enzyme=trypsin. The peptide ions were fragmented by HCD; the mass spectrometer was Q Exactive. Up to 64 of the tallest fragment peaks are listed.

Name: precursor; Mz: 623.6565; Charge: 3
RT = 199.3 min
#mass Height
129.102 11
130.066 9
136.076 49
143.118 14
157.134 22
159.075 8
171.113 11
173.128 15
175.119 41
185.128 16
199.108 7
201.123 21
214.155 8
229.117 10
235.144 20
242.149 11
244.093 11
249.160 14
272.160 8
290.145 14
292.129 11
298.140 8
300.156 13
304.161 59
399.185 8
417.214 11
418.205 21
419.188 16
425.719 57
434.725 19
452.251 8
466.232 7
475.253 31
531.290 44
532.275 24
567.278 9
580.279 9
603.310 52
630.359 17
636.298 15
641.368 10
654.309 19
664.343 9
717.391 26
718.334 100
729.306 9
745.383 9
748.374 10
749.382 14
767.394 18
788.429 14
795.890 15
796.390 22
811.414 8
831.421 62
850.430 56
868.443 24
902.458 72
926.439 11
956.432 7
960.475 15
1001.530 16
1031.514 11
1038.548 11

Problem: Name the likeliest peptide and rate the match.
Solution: TPEAPASLTVAIDALDER
Est. probability: 98%

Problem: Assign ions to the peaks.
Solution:
- y6, 718.334
- y8, 902.458
- y7, 831.421
- y2, 304.161
- b9-H2O, 850.430
- y5, 603.310
- y1, 175.119
- y4, 532.275
- b9, 868.443
- internal AI-CO, 157.134
- internal SL, 201.123
- b7, 654.309
- b8, 767.394
- y3, 419.188
- y9, 1001.530
- internal AI, 185.128
- b7-H2O, 636.298
- internal SL-CO, 173.128
- b8-H2O, 749.382
- a3, 300.156
- b11, 1038.548
- a2, 171.113
- internal ID, 229.117
- b6, 567.278
- internal AS, 159.075
- b4, 399.185
- internal ASL, 272.160
- internal PEA, 298.140
- internal PEAPA, 466.232
- b2, 199.108

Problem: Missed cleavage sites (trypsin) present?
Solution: None present.